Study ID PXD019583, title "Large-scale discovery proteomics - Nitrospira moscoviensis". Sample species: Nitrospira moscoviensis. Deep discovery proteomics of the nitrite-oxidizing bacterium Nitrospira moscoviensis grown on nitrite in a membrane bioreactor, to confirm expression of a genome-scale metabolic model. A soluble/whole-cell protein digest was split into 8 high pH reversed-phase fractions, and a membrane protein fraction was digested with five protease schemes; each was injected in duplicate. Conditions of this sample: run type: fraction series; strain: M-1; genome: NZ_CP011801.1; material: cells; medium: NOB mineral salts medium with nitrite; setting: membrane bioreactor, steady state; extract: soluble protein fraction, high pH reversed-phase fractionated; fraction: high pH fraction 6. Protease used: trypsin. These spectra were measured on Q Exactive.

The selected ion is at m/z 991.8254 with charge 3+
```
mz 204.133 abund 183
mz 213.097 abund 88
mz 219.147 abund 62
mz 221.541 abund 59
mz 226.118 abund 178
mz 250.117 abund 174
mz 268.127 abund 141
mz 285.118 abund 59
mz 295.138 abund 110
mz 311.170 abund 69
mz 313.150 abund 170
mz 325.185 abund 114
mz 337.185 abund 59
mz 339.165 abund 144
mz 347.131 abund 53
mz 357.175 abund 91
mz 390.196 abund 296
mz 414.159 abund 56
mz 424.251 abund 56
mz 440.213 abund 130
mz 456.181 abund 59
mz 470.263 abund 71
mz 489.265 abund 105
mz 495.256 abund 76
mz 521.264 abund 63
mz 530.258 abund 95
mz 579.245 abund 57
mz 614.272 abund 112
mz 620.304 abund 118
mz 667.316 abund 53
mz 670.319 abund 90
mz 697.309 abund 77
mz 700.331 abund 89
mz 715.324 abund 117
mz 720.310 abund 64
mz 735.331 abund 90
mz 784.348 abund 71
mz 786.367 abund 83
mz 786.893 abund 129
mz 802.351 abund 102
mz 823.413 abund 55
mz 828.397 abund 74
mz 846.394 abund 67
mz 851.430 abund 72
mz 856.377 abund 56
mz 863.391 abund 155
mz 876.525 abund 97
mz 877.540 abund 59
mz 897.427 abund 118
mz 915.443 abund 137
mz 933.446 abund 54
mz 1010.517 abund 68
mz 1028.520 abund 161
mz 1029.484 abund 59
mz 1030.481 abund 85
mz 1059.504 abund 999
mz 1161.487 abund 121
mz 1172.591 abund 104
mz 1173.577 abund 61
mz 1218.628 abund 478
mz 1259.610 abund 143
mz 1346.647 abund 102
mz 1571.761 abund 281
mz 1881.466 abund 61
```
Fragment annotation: 204.133 y2; 226.118 int APG; 313.150 int SAPG; 325.185 int PVQ; 357.175 int PTSA; 390.196 y4; 440.213 int PVQD; 489.265 y5; 530.258 y10++; 614.272 b7-H2O; 620.304 y6; 670.319 int PVQDMV; 735.331 y7; 802.351 b9-H2O; 863.391 y8; 915.443 b10-H2O; 933.446 b10; 1028.520 b11-H2O; 1059.504 y10; 1172.591 y11; 1259.610 y12; 1346.647 y13; 1571.761 y16
Top candidate: SISAGSESTILPTSAPGASSLPVQDMVGEGK
Estimated confidence: probable
Other candidates: none
Mods: none; Formula: C125H209N33O48S; Theoretical neutral mass: 2972.4648 Da; Precursor error: -3.5 ppm; Matched intensity: 52%; Cleavages seen: 12 of 30; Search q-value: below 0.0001; Source protein: S-adenosylmethionine decarboxylase (NITMOv2_0590, A0A0K2G7S7); Location: 2-32; Organism: Nitrospira moscoviensis; Precursor neutral mass: 2972.454 Da; Stretches of unproven order: S1-I10, L11-A15, P16-A18, P22-V23, G28-E29, G30-K31